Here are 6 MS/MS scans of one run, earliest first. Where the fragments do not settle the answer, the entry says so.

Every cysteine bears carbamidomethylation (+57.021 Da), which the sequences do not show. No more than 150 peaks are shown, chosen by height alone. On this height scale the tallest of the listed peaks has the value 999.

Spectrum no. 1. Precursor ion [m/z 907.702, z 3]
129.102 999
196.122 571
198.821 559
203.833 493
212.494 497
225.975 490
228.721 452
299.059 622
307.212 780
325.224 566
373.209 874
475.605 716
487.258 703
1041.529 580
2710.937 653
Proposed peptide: KPVKENQSEGKGSDS[+79.9663]DS[+79.9663]EGDNPEK (confidence 15%); else KPVKENQSEGKGS[+79.9663]DS[+79.9663]DSEGDNPEK (confidence 10%); else KPVKENQS[+79.9663]EGKGS[+79.9663]DSDSEGDNPEK (confidence 10%); else KPVKENQSEGKGS[+79.9663]DSDS[+79.9663]EGDNPEK (confidence 10%)
Peak labels (best match): 129.102 y1-H2O, 307.212 b3-H2O, 325.224 b3, 373.209 y3, 487.258 y4

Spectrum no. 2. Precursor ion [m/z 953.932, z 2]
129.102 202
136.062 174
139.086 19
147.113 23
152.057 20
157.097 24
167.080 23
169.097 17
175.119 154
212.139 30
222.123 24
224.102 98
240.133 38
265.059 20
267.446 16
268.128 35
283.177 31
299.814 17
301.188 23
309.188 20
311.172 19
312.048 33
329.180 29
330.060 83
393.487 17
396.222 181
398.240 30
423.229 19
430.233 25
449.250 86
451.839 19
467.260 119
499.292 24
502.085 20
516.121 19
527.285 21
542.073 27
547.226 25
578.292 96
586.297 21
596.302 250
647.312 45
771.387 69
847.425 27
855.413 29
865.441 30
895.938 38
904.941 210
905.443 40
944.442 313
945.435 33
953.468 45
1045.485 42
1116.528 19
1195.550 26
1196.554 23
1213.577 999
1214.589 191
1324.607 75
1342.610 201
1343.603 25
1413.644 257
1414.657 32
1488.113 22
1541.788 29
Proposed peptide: S[+79.9663]PTKAEPATPAEAAQSDR (confidence 98%)
Peak labels: 167.080 b2-H3PO4, 169.097 internal PA, 175.119 y1, 265.059 b2, 268.128 b3-H3PO4, 283.177 internal TKA-H2O, 301.188 internal TKA, 311.172 internal KAE-H2O, 329.180 internal KAE, 396.222 b4-H3PO4, 398.240 internal PTKA, 467.260 b5-H3PO4, 527.285 internal PTKAE, 547.226 b5-H2O, 596.302 b6-H3PO4, 647.312 y6, 771.387 y15++, 865.441 b9-H3PO4, 904.941 precursor-H3PO4++, 905.443 precursor-H3PO4++ isotope, 944.442 y9, 1045.485 y10, 1116.528 y11, 1195.550 y12-H2O, 1196.554 y12-H2O isotope, 1213.577 y12, 1214.589 y12 isotope, 1324.607 y13-H2O, 1342.610 y13, 1343.603 y13 isotope, 1413.644 y14, 1414.657 y14 isotope

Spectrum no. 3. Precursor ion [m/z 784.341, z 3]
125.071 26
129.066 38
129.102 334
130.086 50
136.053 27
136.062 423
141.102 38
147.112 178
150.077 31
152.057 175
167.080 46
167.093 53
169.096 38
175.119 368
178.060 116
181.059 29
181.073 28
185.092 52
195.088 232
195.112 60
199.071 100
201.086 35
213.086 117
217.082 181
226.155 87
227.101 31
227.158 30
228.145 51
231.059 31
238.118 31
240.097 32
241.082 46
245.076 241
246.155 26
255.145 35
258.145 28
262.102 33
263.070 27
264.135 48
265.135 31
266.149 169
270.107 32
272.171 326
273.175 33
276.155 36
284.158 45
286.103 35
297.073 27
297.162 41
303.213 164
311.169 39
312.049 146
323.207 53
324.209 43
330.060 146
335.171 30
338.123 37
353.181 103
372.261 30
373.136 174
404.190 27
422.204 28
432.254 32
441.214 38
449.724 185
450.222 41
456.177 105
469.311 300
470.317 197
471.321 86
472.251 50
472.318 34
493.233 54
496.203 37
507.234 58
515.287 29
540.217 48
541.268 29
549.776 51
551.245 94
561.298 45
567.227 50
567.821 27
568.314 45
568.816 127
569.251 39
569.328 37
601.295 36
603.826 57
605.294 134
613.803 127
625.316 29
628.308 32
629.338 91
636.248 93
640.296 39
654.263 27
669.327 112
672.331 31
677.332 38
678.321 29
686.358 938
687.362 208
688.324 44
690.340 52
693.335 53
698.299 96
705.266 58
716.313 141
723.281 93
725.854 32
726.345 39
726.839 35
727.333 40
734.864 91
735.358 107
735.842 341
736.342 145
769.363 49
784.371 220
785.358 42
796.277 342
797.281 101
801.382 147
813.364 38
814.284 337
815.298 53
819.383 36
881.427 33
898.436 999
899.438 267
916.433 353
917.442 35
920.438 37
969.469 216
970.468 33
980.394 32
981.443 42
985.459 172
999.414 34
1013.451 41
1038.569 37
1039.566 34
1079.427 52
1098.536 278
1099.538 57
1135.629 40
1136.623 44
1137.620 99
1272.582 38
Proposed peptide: RAS[+79.9663]TASCPPASSEAPDGPTNAAR (confidence 80%); else RAST[+79.9663]ASCPPASSEAPDGPTNAAR (confidence 15%)
Peak labels (best match): 175.119 y1, 228.145 b2, 246.155 y2, 266.149 internal PPA, 270.107 internal PDG, 297.162 b3-H3PO4, 335.171 y7-NH3++, 353.181 internal PPAS, 441.214 y9-NH3++, 449.724 y9++, 450.222 y9++ isotope, 456.177 b8++, 540.217 b10++, 567.227 b5, 569.251 internal PPASSE, 629.338 y6, 636.248 b6-H2O, 654.263 b6, 669.327 y7-NH3, 686.358 y7, 687.362 y7 isotope, 716.313 b7-H3PO4, 769.363 y16++, 796.277 b7-H2O, 797.281 b7-H2O isotope, 801.382 y8, 813.364 b8-H3PO4, 814.284 b7, 898.436 y9, 899.438 y9 isotope, 969.469 y10, 970.468 y10 isotope, 981.443 b10-H3PO4, 1013.451 y21-H3PO4++, 1079.427 b10, 1098.536 y11, 1099.538 y11 isotope, 1272.582 y13

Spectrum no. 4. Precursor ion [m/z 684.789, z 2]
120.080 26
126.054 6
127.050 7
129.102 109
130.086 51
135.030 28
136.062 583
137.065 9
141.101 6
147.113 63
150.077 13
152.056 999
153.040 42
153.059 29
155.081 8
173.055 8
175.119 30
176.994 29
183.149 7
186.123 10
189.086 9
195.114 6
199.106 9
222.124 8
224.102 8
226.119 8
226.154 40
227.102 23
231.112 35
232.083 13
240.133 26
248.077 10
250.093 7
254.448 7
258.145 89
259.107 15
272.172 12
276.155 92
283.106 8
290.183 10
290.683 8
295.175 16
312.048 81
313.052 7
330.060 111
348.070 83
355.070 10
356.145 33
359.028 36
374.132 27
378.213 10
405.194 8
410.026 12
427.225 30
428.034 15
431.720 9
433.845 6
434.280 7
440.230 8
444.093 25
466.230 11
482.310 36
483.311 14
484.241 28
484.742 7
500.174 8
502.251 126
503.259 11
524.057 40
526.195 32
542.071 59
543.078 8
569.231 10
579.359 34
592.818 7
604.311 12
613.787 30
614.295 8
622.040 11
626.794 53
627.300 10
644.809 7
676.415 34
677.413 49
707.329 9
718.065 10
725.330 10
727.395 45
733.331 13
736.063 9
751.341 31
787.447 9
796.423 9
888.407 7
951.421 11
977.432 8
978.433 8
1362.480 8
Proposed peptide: [-17.0265]-QFDTS[+79.9663]PKPEEK (confidence 80%); else [-17.0265]-QFDT[+79.9663]SPKPEEK (confidence 20%)
Peak labels (best match): 120.080 immonium F, 129.102 y1-H2O, 130.086 y1-NH3, 147.113 y1, 231.112 a2, 258.145 y2-H2O, 259.107 b2, 276.155 y2, 374.132 b3, 405.194 y3, 484.241 y4-H2O, 502.251 y4, 503.259 y4 isotope, 727.395 y6, 796.423 y7-H3PO4, 977.432 y8-H2O, 978.433 y8-H2O isotope

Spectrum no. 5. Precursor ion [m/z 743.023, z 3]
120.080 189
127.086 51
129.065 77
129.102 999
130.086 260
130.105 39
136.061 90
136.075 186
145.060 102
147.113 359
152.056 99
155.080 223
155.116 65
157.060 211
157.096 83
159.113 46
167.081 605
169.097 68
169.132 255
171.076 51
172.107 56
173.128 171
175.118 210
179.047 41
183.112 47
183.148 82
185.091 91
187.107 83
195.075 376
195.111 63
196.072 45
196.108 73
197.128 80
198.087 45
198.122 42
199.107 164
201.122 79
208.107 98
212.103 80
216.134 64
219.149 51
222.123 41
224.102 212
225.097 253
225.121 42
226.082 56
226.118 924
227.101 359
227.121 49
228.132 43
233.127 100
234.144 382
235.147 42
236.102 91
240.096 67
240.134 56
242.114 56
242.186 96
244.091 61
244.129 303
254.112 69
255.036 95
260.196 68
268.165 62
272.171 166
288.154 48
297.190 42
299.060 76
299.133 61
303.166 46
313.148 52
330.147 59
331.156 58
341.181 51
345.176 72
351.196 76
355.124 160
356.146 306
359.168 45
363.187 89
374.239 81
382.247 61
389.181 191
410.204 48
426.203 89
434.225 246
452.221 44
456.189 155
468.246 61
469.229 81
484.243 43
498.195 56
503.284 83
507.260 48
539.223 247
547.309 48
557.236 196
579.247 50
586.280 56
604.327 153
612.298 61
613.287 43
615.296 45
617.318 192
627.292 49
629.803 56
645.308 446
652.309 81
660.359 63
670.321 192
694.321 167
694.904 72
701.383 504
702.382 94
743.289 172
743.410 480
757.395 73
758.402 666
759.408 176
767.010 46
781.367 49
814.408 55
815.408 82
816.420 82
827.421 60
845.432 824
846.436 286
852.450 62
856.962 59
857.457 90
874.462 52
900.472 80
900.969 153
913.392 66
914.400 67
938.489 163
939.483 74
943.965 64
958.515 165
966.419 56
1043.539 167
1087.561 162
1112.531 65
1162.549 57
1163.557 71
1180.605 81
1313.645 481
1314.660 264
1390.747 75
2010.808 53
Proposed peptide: SS[+79.9663]PYGTLKPEEISGPGLAESK (confidence 90%); else S[+79.9663]SPYGTLKPEEISGPGLAESK (confidence 5%)
Peak labels (best match): 129.102 y1-H2O, 130.086 y1-NH3, 130.105 y1-H2O isotope, 136.075 immonium Y, 147.113 y1, 157.060 b2-H3PO4, 212.103 internal GPG, 216.134 y2-H2O, 224.102 internal SGP-H2O, 234.144 y2, 235.147 y2 isotope, 242.114 internal SGP, 254.112 b3-H3PO4, 255.036 b2, 268.165 internal PGL, 299.133 internal SGPG, 345.176 y3-H2O, 351.196 y7++, 356.146 internal PEE, 363.187 y3, 434.225 y4, 468.246 internal PGLAE, 469.229 internal PEEI, 484.243 internal KPEE, 547.309 y5, 586.280 b11-H3PO4++, 604.327 y6, 701.383 y7, 702.382 y7 isotope, 758.402 y8, 759.408 y8 isotope, 816.420 b8-H3PO4, 827.421 y9-H2O, 845.432 y9, 846.436 y9 isotope, 856.962 y17++, 857.457 y17++ isotope, 914.400 b8, 938.489 y18++, 958.515 y10, 1087.561 y11, 1313.645 y13

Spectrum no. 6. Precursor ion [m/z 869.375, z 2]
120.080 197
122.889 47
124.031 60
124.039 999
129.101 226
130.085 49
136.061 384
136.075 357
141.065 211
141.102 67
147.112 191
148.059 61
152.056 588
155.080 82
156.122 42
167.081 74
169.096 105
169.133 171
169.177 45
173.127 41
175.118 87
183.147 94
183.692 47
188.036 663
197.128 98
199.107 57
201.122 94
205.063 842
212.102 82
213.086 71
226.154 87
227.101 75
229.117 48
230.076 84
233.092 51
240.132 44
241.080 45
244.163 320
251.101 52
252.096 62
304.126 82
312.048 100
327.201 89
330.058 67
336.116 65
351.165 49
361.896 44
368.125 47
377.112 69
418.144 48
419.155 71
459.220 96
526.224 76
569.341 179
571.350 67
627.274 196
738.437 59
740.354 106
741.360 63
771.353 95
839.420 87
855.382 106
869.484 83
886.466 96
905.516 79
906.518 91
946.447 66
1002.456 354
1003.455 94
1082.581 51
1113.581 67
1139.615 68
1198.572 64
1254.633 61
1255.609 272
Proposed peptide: GM[+15.9949]YDGPVFDLTTT[+79.9663]PK (confidence 95%); else GM[+15.9949]YDGPVFDLTT[+79.9663]TPK (confidence 5%)
Peak labels (best match): 120.080 immonium F, 129.101 y1-H2O, 130.085 y1-NH3, 136.075 immonium Y, 141.065 b2-CH4SO, 147.112 y1, 205.063 b2, 226.154 y2-H2O, 244.163 y2, 304.126 b3-CH4SO, 327.201 y3-H3PO4, 336.116 internal YDG, 368.125 b3, 419.155 b4-CH4SO, 459.220 internal PVFD, 526.224 y4, 627.274 y5, 740.354 y6, 741.360 y6 isotope, 855.382 y7, 1002.456 y8, 1003.455 y8 isotope, 1198.572 y10, 1255.609 y11

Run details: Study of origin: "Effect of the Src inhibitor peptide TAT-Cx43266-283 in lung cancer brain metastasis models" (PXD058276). Sample source (organism): Mus musculus. Lysis in 8 M urea/HEPES with phosphatase inhibitors, reduction with DTT, alkylation with iodoacetamide, immobilized trypsin digestion, AssayMAP Bravo desalting and TiO2 phosphopeptide enrichment; LC-MS/MS on a Q Exactive. Recorded for this sample: extract: phosphopeptides (titanium dioxide enrichment). Digest: trypsin. Acquisition instrument: Q Exactive.